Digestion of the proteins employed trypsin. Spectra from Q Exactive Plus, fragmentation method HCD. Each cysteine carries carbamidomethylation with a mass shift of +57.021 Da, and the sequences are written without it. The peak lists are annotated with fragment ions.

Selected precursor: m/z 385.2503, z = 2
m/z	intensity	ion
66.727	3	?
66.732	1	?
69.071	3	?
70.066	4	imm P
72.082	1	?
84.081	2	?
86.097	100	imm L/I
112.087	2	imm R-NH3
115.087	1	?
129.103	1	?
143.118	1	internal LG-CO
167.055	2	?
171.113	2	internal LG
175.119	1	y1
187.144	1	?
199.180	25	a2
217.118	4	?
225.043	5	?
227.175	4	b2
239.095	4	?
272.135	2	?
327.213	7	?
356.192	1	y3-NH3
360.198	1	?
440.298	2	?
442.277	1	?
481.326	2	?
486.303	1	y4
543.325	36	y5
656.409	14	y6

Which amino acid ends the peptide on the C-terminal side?
Arginine, written R.

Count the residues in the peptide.
Number of residues: 7.

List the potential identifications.
LLGLTPR
Estimated probability: 98%

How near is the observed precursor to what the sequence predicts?
Referenced to the computed m/z of 385.2502, the error is +0.4 ppm.

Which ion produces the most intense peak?
The peak at m/z 86.097 is imm L/I: the immonium ion of leucine or isoleucine.

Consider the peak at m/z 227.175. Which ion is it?
Ion: b2. m/z: 227.175. Corresponds to the first 2 residues (LL), charge 1+.

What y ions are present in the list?
y1, y4, y5 and y6.